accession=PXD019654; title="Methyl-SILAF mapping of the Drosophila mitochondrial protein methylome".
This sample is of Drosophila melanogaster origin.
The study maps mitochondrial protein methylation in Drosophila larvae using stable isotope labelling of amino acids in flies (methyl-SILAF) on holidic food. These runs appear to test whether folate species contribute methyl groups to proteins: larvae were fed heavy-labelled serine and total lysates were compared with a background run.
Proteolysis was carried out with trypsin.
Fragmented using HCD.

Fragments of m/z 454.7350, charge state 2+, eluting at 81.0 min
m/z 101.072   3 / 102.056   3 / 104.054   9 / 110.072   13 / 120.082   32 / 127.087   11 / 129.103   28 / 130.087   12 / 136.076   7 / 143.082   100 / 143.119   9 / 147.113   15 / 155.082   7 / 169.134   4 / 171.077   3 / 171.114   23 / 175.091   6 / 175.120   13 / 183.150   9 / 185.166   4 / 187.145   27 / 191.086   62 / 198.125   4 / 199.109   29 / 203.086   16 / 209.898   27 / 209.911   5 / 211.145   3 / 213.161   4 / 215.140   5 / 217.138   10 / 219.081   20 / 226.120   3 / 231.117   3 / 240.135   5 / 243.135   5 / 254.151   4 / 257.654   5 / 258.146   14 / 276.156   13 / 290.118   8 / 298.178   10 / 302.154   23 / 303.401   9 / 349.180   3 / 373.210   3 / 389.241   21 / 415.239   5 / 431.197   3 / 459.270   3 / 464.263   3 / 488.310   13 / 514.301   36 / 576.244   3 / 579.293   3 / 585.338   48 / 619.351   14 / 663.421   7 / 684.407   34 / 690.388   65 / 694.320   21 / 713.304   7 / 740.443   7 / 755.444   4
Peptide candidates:
  SMAMVLEK | 99%
Chemical formula: C38H69N9O12S2
Share of listed intensity explained: 35%
Bond coverage: 6 of 7
Order not shown by the fragments: S1-M2
Peak labels: y1 at 147.113, y2 at 276.156, y3 at 389.241, y4 at 488.310, y5 at 619.351, y6 at 690.388, b2 at 219.081, b3 at 290.118, y1-H2O at 129.103, y1-NH3 at 130.087, y2-H2O at 258.146, a2 at 191.086, int AMV at 302.154, int AMVL at 415.239, imm E at 102.056, imm M at 104.054